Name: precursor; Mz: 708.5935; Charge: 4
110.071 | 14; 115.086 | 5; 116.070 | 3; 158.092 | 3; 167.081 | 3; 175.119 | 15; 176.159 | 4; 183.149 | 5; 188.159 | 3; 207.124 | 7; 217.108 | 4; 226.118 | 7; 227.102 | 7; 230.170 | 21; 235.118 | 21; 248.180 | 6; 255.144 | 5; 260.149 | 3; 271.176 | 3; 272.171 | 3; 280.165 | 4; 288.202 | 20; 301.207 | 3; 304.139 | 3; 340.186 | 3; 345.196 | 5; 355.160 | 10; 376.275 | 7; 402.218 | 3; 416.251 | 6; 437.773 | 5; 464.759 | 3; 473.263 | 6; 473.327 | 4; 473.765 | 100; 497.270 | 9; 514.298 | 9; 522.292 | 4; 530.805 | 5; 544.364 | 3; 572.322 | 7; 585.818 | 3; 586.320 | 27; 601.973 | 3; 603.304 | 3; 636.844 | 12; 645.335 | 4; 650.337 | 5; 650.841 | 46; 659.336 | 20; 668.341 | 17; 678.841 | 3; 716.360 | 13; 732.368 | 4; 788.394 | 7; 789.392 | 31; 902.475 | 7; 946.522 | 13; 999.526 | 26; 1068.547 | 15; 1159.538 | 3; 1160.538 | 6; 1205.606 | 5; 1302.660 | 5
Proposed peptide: [TMT6plex]-DK[TMT6plex]EDPQEMPHS[Phospho]PLGSMPEIR
How sure: high
Other possibilities: none in contention
Mods: a TMT 6/10/11-plex tag on the N-terminus, a TMT 6/10/11-plex tag on K2 and phosphorylation on S11; Elemental formula: C112[13C]8H194N29[15N]2O41PS2; Monoisotopic mass: 2830.3437 Da; Error: +0.4 ppm; Explained intensity: 73%; Bonds covered: 15 of 19; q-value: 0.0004; Protein: Sp110 nuclear body protein (SP110, Q9HB58); Location: 234-253; Protein's organism: Homo sapiens; Neutral mass: 2830.345 Da; Order taken from the database: K2-E3, P9-S11, P17-E18
Peak labels: y1 (175.12), y2 (288.20), y4 (514.30), y5 (645.34), y6 (732.37), y7 (789.39), y8 (902.48), y9 (999.53), b1 (345.20), b3^2 (416.25), b4 (946.52), b4^2 (473.77), b5^2 (522.29), b6^2 (586.32), b7^2 (650.84), b8^2 (716.36), b16^2 (1159.54), y1-NH3 (158.09), y2-NH3 (271.18), y4-NH3 (497.27), y10-H3PO4 (1068.55), y11-H3PO4 (1205.61), y11-H3PO4^2 (603.30), y12-H3PO4 (1302.66), b4-H2O^2 (464.76), int(PH-CO) (207.12), int(PQ) (226.12), int(PE) (227.10), int(PH) (235.12), int(PEI) (340.19), int(PQE) (355.16), imm H (110.07), whole tag (230.17)

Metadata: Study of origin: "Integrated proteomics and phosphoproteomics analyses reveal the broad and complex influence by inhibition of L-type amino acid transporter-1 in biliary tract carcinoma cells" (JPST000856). Source organism: Homo sapiens. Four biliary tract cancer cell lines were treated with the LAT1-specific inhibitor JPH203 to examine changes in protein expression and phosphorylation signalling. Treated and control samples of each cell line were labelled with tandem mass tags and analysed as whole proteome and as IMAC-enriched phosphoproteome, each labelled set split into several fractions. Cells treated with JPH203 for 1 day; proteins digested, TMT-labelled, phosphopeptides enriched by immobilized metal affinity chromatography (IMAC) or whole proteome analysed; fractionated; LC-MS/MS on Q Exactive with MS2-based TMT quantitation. Conditions of this sample: strain: KKU-213; material: biliary tract cancer cells; extract: IMAC phosphopeptide enrichment. The digesting enzyme was trypsin. MS instrument: Q Exactive.